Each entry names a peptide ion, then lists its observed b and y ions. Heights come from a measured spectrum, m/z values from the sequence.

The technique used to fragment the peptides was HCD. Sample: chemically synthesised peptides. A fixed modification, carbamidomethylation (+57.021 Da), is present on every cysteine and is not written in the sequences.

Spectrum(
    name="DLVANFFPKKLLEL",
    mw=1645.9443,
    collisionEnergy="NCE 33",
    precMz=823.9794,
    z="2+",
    mz=np.array([132.102, 229.118, 261.145, 328.187, 374.229, 399.224, 494.315, 513.267, 567.850, 615.408, 624.871, 637.369, 693.911, 709.924, 743.503, 758.432, 766.466, 807.404, 840.555, 987.624, 1134.692, 1160.646, 1248.735, 1273.730, 1319.772, 1386.814]),
    rel_int=np.array([0.030, 1.000, 0.060, 0.590, 0.040, 0.160, 0.020, 0.070, 0.010, 0.090, 0.100, 0.030, 0.030, 0.110, 0.040, 0.030, 0.030, 0.020, 0.370, 0.160, 0.060, 0.030, 0.080, 0.030, 0.110, 0.020]),
    annotation=["y1", "b2", "y2", "b3", "y3", "b4", "y8++", "b5", "y9++", "y5", "y10++", "b11++", "b12++", "y12++", "y6", "b13++", "y13++", "b7", "y7", "y8", "y9", "b10", "y10", "b11", "y11", "b12"]
)

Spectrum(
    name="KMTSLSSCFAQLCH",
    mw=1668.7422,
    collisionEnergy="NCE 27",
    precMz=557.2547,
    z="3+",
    mz=np.array([156.077, 215.099, 260.143, 279.129, 314.647, 316.107, 324.673, 361.190, 388.181, 429.191, 448.222, 468.197, 511.713, 521.738, 555.229, 561.307, 621.286, 628.287, 648.339, 677.828, 735.371, 775.356, 895.401, 935.386, 1022.418, 1042.470, 1113.507, 1241.565]),
    rel_int=np.array([0.380, 0.010, 0.030, 0.060, 0.110, 0.450, 0.100, 0.050, 0.110, 0.450, 0.100, 0.140, 0.040, 0.040, 0.020, 0.270, 0.030, 1.000, 0.220, 0.010, 0.230, 0.590, 0.470, 0.100, 0.040, 0.150, 0.070, 0.020]),
    annotation=["y1", "y3++", "b2", "y4++", "y5++", "y2", "b6++", "b3", "y6++", "y3", "b4", "y7++", "y8++", "b9++", "y9++", "b5", "b11++", "y5", "b6", "b12++", "b7", "y6", "b8", "y7", "y8", "b9", "b10", "b11"]
)

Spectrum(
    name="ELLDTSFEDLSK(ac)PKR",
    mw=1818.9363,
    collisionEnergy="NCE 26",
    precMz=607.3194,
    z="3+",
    mz=np.array([175.119, 243.134, 356.218, 385.748, 400.267, 443.261, 471.245, 507.783, 570.372, 581.317, 624.833, 657.404, 675.357, 732.870, 770.488, 789.412, 845.954, 885.515, 1014.558, 1161.626, 1248.658]),
    rel_int=np.array([0.030, 0.170, 0.010, 0.030, 0.100, 0.030, 0.010, 0.080, 0.030, 0.230, 0.480, 0.080, 0.640, 1.000, 0.050, 0.710, 0.020, 0.060, 0.050, 0.020, 0.010]),
    annotation=["y1", "b2", "b3", "y6++", "y3", "y7++", "b4", "y8++", "y4", "y9++", "y10++", "y5", "y11++", "y12++", "y6", "y13++", "y14++", "y7", "y8", "y9", "y10"]
)

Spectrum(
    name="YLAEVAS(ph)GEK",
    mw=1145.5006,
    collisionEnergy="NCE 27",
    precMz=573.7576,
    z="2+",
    mz=np.array([147.113, 277.155, 333.177, 348.192, 477.234, 500.175, 571.212, 576.303, 670.281, 799.323, 870.360, 871.360, 983.445]),
    rel_int=np.array([0.070, 0.670, 0.040, 0.130, 0.070, 0.040, 0.070, 0.020, 0.150, 0.140, 1.000, 0.320, 0.110]),
    annotation=["y1", "b2", "y3", "b3", "b4", "y4", "y5", "b5", "y6", "y7", "y8", "b8", "y9"]
)

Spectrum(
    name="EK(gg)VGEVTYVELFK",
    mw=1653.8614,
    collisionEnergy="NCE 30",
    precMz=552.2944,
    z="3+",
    mz=np.array([147.113, 294.181, 318.192, 329.164, 372.188, 399.723, 407.265, 429.222, 450.247, 471.256, 528.278, 536.308, 635.376, 642.348, 657.320, 756.389, 798.440, 857.436, 899.487, 998.556, 1020.500]),
    rel_int=np.array([0.140, 0.220, 0.030, 0.030, 0.120, 0.140, 0.190, 0.060, 0.100, 0.060, 0.040, 0.470, 1.000, 0.040, 0.380, 0.300, 0.970, 0.140, 0.630, 0.030, 0.040]),
    annotation=["y1", "y2", "y5++", "b5++", "b2", "y6++", "y3", "b7++", "y7++", "b3", "b4", "y4", "y5", "y11++", "b5", "b6", "y6", "b7", "y7", "y8", "b8"]
)

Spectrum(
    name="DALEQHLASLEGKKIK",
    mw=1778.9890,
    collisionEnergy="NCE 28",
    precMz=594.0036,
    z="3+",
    mz=np.array([147.113, 187.071, 260.197, 287.208, 300.155, 351.729, 388.292, 408.271, 429.198, 451.787, 483.238, 487.306, 543.848, 573.408, 612.377, 676.406, 702.451, 740.928, 760.907, 797.470, 817.449, 878.437, 902.567, 965.469, 973.604]),
    rel_int=np.array([0.220, 0.520, 0.070, 0.110, 0.360, 0.030, 0.040, 0.080, 0.480, 0.100, 0.030, 0.050, 0.060, 0.180, 0.340, 0.310, 0.180, 1.000, 0.080, 0.960, 0.140, 0.080, 0.100, 0.080, 0.120]),
    annotation=["y1", "b2", "y2", "y5++", "b3", "y6++", "y3", "y7++", "b4", "y8++", "b9++", "y9++", "y10++", "y5", "y11++", "y12++", "y6", "y13++", "b14++", "y14++", "b15++", "b8", "y8", "b9", "y9"]
)

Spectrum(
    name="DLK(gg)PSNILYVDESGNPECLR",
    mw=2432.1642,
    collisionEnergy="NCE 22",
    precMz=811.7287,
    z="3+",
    mz=np.array([175.119, 229.118, 288.203, 337.668, 394.690, 441.738, 448.234, 471.256, 498.280, 579.811, 629.346, 638.285, 674.329, 686.859, 719.817, 751.380, 776.359, 788.372, 794.896, 823.407, 845.393, 880.429, 882.468, 932.425, 933.439, 981.965, 995.552, 1061.468, 1158.615, 1176.495, 1275.563, 1438.627]),
    rel_int=np.array([0.120, 0.050, 0.080, 0.290, 0.070, 0.080, 0.130, 0.950, 0.140, 0.190, 0.080, 0.120, 1.000, 0.040, 0.120, 0.160, 0.060, 0.250, 0.080, 0.050, 0.630, 0.290, 0.250, 0.500, 0.150, 0.350, 0.360, 0.230, 0.250, 0.480, 0.170, 0.120]),
    annotation=["y1", "b2", "y2", "y5++", "y6++", "b7++", "y3", "b3", "b8++", "b9++", "b10++", "y11++", "y5", "b11++", "y12++", "b12++", "y13++", "y6", "b13++", "b14++", "y7", "b15++", "b7", "y8", "y16++", "y17++", "b8", "y9", "b9", "y10", "y11", "y12"]
)